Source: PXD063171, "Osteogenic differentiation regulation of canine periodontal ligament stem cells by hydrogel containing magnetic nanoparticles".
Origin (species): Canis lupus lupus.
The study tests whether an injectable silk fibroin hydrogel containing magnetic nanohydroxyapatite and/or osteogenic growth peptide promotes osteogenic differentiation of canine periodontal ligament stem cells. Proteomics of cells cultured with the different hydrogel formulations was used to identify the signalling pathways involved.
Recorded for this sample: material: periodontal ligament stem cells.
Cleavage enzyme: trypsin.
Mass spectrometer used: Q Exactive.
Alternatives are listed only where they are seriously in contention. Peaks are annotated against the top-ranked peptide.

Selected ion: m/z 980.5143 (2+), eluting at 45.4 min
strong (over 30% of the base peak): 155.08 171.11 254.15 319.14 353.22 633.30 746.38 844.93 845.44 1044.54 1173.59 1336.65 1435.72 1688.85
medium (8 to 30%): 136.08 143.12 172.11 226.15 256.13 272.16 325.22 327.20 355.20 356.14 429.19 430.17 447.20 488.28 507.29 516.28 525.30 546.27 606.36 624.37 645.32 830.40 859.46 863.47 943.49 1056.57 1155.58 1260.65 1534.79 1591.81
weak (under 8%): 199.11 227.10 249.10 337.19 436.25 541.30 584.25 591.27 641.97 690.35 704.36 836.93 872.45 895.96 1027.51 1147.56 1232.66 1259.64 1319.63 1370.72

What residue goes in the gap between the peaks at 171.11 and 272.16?
A gap of 101.05 fits threonine (T), residue mass 101.05.

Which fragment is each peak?
imm(Y) at 136.08, a2 at 143.12, PG internal at 155.08, b2 at 171.11, TP internal at 199.11, b3-H2O at 254.15, TPG internal at 256.13, b3 at 272.16, y2 at 319.14, PGVV internal at 353.22, TPGV internal at 355.20, y3-H2O at 429.19, y3-NH3 at 430.17, y3 at 447.20, b6-H2O at 507.29, PGVVY internal at 516.28, b6 at 525.30, y4 at 546.27, b7-H2O at 606.36, b7 at 624.37, y5 at 633.30, PGVVYE internal at 645.32, y6 at 746.38, y15^2 at 844.93, y15^2 13C at 845.44, y7 at 859.46, y17-NH3^2 at 943.49, y9-NH3 at 1027.51, y9 at 1044.54, y10-H2O at 1155.58, y10 at 1173.59, y11-NH3 at 1319.63, y11 at 1336.65, y12 at 1435.72, y13 at 1534.79, y14 at 1591.81, y15 at 1688.85

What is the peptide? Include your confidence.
{"GLTPGVVYEGQLISVQHY": "99%"}

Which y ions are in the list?
y2, y3, y4, y5, y6, y7, y9, y10, y11, y12, y13, y14 and y15.

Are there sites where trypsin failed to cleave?
None were missed.